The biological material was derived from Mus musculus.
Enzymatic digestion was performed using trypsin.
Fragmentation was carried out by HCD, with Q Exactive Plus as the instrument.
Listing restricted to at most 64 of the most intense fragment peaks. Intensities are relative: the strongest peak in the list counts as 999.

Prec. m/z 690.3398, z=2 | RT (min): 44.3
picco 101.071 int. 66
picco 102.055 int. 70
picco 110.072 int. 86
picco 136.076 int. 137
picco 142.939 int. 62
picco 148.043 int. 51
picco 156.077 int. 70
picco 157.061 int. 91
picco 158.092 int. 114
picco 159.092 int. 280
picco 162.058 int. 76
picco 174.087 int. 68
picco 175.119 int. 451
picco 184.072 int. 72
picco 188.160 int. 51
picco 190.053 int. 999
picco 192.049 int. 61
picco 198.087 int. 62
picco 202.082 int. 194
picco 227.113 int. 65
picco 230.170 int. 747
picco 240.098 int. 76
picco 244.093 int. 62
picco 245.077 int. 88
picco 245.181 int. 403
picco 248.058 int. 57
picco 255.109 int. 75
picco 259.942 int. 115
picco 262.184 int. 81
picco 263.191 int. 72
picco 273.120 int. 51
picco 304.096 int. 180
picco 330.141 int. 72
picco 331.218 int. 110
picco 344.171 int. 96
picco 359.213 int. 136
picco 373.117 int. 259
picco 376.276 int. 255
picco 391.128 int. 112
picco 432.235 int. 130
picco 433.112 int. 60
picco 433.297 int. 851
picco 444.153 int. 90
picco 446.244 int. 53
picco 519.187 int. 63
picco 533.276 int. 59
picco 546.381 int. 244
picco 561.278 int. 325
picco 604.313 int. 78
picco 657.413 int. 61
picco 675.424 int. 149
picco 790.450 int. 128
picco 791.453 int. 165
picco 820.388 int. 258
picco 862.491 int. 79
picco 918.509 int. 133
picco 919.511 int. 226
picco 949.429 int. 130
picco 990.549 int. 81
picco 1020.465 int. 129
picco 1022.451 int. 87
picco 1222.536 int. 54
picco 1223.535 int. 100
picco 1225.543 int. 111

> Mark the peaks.
- 376.276: y1 +K[TMT6plex]
- 433.297: y2 +G
- 546.381: y3 +I
- 675.424: y4 +E
- 790.450: y5 +D
- 918.509: y7 +GA
- 190.053: b1 +[Acetyl]-M[Oxidation]
- 304.096: b2 +N
- 391.128: b3 +S
- 519.187: b5 +AG
- 657.413: y4-H2O
- 240.098: b2-CH4SO
- 373.117: b3-H2O
- 444.153: b4-H2O
- 162.058: a1
- 244.093: int(GAD)
- 255.109: int(NSA-H2O)
- 273.120: int(NSA)
- 330.141: int(NSAG)
- 102.055: imm E
- 230.170: cleaved tag

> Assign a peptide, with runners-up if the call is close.
[Acetyl]-M[Oxidation]NSAGADEIGK[TMT6plex]
Match probability: 90%

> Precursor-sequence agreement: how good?
Error in ppm: +3.6 (calculated m/z 690.3373).